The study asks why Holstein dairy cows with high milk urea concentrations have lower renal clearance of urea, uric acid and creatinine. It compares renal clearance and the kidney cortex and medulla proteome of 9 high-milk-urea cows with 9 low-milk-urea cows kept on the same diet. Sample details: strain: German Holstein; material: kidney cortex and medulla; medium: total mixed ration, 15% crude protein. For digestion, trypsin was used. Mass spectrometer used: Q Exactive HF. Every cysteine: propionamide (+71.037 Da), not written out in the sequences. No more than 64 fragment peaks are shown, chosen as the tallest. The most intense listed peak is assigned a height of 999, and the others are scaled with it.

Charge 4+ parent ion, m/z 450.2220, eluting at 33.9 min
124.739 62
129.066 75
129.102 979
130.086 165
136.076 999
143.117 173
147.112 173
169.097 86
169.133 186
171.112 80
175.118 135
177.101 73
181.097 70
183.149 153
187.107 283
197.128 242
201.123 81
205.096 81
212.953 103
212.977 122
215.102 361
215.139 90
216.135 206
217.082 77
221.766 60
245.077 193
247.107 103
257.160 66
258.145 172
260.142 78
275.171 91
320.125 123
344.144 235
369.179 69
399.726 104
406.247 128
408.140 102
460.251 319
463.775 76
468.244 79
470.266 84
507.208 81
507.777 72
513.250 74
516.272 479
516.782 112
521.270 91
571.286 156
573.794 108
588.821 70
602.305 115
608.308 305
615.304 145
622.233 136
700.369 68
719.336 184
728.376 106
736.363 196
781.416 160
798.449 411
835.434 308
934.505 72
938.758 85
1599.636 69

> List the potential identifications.
VDEYDYSKPIQGQQK
Probability correct: 99%

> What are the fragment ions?
ion	m/z
y1+	147.112
y2+	275.171
y4+	460.251
y7+	798.449
y7++	399.726
y8++	463.775
y10++	588.821
b2+	215.102
b3+	344.144
b4+	507.208
b5+	622.233
y1-H2O+	129.102
y1-NH3+	130.086
y2-H2O+	257.160
y2-NH3+	258.145
y5-NH3+	571.286
y7-NH3+	781.416
a2+	187.107
internal DEY	408.140
Imm-Y	136.076

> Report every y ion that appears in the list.
y1, y2, y4, y7, y8 and y10.

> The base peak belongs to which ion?
m/z 136.076 represents Imm-Y, namely the immonium ion of tyrosine.